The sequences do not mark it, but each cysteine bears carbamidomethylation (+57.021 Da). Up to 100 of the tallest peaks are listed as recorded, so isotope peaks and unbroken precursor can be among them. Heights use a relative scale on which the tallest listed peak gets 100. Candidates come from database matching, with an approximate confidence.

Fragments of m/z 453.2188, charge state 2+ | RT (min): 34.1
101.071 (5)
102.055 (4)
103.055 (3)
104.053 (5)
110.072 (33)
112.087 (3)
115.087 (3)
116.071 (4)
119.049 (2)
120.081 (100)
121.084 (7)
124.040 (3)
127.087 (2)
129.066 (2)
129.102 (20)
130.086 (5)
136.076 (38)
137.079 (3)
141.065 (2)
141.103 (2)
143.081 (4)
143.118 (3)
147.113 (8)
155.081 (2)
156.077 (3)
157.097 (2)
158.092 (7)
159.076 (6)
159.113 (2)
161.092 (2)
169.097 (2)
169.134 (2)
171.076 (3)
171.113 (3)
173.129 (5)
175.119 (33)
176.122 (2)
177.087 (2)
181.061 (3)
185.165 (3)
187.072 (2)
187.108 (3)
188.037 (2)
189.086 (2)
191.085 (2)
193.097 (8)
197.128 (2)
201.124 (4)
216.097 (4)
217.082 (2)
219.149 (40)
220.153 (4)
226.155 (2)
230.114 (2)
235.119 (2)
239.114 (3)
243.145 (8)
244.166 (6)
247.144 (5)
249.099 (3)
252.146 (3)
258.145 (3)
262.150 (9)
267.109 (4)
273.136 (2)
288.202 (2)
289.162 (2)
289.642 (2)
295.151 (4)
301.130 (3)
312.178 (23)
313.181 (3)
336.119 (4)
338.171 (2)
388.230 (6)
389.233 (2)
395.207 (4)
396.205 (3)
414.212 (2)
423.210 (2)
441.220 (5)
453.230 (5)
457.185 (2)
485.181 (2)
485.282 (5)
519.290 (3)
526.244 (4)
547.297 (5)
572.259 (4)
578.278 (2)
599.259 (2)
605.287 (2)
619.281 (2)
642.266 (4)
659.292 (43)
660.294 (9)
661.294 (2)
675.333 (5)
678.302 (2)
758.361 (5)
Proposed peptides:
* FVSMEHR (0.99)
Modified residues: none
Molecular formula: C39H60N12O11S
Precursor error: +0.6 ppm
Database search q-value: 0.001
Neutral mass: 904.423 Da
Identified fragments: {"175.12": "y1+ +R", "312.18": "y2+ +H", "441.22": "y3+ +E", "572.26": "y4+ +M", "659.29": "y5+ +S", "758.36": "y6+ +V", "247.14": "b2+ +FV", "158.09": "y1-NH3+", "295.15": "y2-NH3+", "423.21": "y3-H2O+", "642.27": "y5-NH3+", "219.15": "a2+", "159.11": "internal-VS-CO", "169.10": "internal-VS-H2O", "187.11": "internal-VS", "239.11": "internal-EH-CO", "249.10": "internal-EH-H2O", "267.11": "internal-EH", "485.18": "internal-SMEH", "102.06": "immonium E", "104.05": "immonium M", "110.07": "immonium H", "112.09": "immonium R-NH3", "120.08": "immonium F", "121.08": "immonium F iso1", "176.12": "y1+ iso1", "220.15": "a2+ iso1", "313.18": "y2+ iso1", "660.29": "y5+ iso1", "661.29": "y5+ iso2"}

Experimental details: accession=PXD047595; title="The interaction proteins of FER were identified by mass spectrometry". The sample derives from Arabidopsis thaliana. Sample conditions: genotype: FER-GFP transgenic; treatment: FER-GFP pull-down. For digestion, trypsin was used. Mass spectrometer: Q Exactive Plus. Fragmentation method: HCD.